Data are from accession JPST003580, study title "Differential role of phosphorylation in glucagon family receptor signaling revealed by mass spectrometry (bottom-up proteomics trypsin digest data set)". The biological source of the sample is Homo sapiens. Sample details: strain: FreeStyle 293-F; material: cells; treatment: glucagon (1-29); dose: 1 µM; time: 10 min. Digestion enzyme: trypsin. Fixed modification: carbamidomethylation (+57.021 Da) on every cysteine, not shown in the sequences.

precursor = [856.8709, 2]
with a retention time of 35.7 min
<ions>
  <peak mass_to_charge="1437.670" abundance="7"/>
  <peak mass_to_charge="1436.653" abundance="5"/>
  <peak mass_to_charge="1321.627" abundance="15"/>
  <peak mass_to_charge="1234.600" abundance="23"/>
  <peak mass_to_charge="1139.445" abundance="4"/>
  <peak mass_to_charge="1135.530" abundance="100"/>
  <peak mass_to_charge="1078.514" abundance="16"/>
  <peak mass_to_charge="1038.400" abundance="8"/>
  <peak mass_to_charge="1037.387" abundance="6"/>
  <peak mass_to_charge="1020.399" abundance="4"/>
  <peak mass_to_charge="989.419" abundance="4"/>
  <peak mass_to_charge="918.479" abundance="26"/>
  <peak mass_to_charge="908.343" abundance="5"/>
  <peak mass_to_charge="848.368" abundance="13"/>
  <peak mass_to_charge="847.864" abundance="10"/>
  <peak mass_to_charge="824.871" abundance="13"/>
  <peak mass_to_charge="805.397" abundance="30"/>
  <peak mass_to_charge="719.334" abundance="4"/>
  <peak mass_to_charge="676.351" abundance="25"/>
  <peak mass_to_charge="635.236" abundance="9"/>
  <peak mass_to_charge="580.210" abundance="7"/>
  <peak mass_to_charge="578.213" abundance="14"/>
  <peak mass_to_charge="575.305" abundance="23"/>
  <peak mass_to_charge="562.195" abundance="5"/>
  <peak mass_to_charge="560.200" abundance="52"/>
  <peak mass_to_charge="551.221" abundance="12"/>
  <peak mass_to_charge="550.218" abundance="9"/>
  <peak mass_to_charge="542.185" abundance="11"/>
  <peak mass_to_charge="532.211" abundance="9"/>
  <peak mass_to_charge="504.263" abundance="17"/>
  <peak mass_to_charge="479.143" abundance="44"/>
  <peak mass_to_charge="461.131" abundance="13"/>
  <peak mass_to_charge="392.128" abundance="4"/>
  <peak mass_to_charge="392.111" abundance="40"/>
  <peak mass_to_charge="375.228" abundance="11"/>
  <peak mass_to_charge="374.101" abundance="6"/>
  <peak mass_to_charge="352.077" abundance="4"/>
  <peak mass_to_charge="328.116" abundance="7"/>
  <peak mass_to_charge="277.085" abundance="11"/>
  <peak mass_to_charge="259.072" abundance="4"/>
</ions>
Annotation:
ion	m/z
y3	375.228
y4	504.263
y5	575.305
y6	676.351
y7	805.397
y8	918.479
y9	1078.514
y10	1135.530
y11	1234.600
y12	1321.627
y13	1436.653
b2	277.085
b3	392.111
b4	479.143
b5	578.213
b6	635.236
b8	908.343
b9	1037.387
b2-18	259.072
b3-64	328.116
b3-18	374.101
b4-18	461.131
b5-18	560.200
a5	550.218
p-64^2	824.871
p-18^2	847.864
p-17^2	848.368
Assignment: M[+15.9949]EDSVGCLETAEEVK
Est. probability: 99%
Alternative assignments: -
PTMs: oxidation on M1
Elemental formula: C68H113N17O30S2
Bonds covered: 11 of 14
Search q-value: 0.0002
Protein match: Myosin-9 (MYH9, P35579)
Position in protein: 1373-1387
Residues whose order the peaks leave open: M1-E2, E13-K15